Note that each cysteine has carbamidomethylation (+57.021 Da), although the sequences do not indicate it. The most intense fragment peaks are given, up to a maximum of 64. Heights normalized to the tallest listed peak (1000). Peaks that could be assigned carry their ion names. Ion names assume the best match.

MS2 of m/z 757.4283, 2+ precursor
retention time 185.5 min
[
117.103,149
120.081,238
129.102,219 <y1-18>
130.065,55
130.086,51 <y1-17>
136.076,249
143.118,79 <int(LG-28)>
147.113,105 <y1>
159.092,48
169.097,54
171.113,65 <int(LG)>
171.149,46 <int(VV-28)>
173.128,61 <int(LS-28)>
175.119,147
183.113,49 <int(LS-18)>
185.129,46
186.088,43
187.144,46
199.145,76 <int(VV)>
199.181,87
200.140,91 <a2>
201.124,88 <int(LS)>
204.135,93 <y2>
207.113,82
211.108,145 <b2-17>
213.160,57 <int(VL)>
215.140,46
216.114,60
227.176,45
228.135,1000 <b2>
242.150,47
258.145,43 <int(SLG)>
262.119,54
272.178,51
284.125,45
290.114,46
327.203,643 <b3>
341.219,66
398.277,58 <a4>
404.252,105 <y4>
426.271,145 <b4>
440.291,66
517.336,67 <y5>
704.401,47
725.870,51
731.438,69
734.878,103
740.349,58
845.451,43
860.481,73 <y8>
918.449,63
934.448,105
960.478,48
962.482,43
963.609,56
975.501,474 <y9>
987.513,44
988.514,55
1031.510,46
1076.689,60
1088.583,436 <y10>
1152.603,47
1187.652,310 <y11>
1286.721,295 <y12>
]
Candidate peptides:
- VQVVLN[Deamidated]EDVLSLGK - 0.99
Mass error: +1.4 ppm; Observed mass: 1512.842 Da; Residues whose order the peaks leave open: V1-Q2, E7-V9, S11-L12

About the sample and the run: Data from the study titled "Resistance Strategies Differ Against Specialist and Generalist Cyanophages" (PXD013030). Proteolysis was carried out with trypsin. Precursors were fragmented using HCD; instrument: Q Exactive.